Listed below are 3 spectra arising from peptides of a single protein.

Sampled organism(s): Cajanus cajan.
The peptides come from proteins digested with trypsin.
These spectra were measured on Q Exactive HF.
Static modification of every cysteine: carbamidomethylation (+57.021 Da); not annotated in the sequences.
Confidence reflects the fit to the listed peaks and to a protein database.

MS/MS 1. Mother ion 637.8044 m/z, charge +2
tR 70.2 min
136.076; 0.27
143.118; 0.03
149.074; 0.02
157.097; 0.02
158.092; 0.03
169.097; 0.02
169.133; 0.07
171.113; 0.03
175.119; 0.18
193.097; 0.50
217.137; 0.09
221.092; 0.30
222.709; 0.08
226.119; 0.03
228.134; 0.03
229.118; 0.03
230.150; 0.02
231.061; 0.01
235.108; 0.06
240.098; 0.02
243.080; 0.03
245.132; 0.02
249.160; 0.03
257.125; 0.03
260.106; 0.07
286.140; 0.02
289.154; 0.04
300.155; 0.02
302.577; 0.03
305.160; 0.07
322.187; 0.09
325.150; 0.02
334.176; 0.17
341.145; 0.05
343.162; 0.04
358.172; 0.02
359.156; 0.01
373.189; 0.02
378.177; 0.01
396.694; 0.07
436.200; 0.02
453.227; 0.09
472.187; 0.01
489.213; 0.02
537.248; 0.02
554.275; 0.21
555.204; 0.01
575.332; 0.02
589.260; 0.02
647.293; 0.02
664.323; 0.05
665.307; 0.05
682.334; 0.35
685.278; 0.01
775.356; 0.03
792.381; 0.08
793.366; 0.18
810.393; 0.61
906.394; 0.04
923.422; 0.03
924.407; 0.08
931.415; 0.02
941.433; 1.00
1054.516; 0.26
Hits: {"GYIMQQTMFR": "99%"}
Ion assignments:
- 941.433: y7
- 810.393: y6
- 193.097: a2
- 682.334: y5
- 221.092: b2
- 136.076: imm(Y)
- 1054.516: y8
- 554.275: y4
- 175.119: y1
- 793.366: y6-NH3
- 334.176: b3
- 453.227: y3
- 322.187: y2
- 217.137: internal IM-CO
- 792.381: y6-H2O
- 924.407: y7-NH3
- 396.694: y6-H2O++
- 260.106: internal MQ
- 305.160: y2-NH3
- 664.323: y5-H2O
- 665.307: y5-NH3
- 158.092: y1-NH3
- 257.125: internal QQ
- 923.422: y7-H2O
- 489.213: internal MQQT
- 537.248: y4-NH3
- 245.132: internal IM
- 358.172: internal QQT
- 373.189: internal IMQ
- 436.200: y3-NH3

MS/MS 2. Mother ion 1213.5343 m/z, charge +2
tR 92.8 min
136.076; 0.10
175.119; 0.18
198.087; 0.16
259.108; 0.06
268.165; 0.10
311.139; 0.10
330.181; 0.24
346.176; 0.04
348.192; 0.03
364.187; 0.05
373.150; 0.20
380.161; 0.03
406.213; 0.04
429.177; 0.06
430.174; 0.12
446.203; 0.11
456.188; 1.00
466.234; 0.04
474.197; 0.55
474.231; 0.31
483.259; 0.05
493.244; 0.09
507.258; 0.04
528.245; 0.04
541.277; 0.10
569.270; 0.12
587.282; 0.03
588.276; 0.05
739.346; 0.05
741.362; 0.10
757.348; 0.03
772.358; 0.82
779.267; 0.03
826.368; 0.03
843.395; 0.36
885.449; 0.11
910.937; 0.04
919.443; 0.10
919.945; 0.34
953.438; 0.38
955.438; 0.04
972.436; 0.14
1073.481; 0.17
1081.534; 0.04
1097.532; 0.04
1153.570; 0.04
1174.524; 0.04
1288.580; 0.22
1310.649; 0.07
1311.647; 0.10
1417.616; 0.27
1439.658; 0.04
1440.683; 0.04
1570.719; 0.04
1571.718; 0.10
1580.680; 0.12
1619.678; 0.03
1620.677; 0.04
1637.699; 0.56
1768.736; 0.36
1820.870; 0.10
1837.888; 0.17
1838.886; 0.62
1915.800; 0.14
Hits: {"FSLYFMGYENTTEAPSNPSDR": "99%"}
Ion assignments:
- 772.358: y7
- 1637.699: y15
- 843.395: y8
- 1768.736: y16
- 474.231: y4
- 1417.616: y13
- 330.181: b3-H2O
- 1288.580: y12
- 175.119: y1
- 1073.481: y10
- 972.436: y9
- 1915.800: y17
- 1580.680: y14
- 136.076: imm(Y)
- 311.139: internal YF
- 493.244: b4-H2O
- 588.276: y5
- 364.187: internal SLY
- 528.245: y10-H2O++
- 1620.677: y15-NH3
- 346.176: internal SLY-H2O
- 1174.524: y11
- 348.192: b3
- 1619.678: y15-H2O
- 826.368: y8-NH3

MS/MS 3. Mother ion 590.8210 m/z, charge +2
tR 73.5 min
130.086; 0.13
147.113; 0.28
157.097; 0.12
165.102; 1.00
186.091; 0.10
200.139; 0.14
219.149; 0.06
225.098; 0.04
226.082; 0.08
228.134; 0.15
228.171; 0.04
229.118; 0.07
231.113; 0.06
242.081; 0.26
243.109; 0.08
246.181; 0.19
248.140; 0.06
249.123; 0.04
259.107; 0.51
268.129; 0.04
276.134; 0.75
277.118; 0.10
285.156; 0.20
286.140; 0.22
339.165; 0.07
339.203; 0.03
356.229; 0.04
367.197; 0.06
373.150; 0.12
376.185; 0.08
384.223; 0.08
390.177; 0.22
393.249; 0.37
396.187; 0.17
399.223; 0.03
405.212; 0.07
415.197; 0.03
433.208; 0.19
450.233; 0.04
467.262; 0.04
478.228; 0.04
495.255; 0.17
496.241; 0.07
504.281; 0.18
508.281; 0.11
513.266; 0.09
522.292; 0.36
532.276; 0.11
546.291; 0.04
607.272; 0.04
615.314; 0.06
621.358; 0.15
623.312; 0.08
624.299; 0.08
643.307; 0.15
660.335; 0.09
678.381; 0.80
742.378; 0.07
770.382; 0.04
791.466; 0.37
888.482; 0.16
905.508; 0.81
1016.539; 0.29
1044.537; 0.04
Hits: {"FQNLGVEFVK": "99%"}
Ion assignments:
- 905.508: y8
- 678.381: y6
- 276.134: b2
- 259.107: b2-NH3
- 393.249: y3
- 791.466: y7
- 522.292: y4
- 147.113: y1
- 286.140: internal GVE
- 390.177: b3
- 285.156: internal NLG
- 433.208: internal GVEF
- 246.181: y2
- 504.281: y4-H2O
- 888.482: y8-NH3
- 621.358: y5
- 228.134: internal NL
- 200.139: internal NL-CO
- 130.086: y1-NH3
- 373.150: b3-NH3
- 157.097: internal GV
- 508.281: y9-H2O++
- 277.118: internal EF
- 384.223: internal NLGV
- 376.185: internal VEF
- 243.109: internal QN
- 229.118: internal VE
- 248.140: a2
- 268.129: internal GVE-H2O
- 249.123: internal EF-CO
- 770.382: b7-H2O
- 228.171: y2-H2O
- 399.223: internal LGVE

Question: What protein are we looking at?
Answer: Lactoylglutathione lyase (KK1_022209, A0A151TNH1).

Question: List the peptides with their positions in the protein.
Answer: GYIMQQTMFR (76-85), FSLYFMGYENTTEAPSNPSDR (115-135), FQNLGVEFVK (190-199).

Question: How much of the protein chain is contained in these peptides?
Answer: 41/236 residues (17%).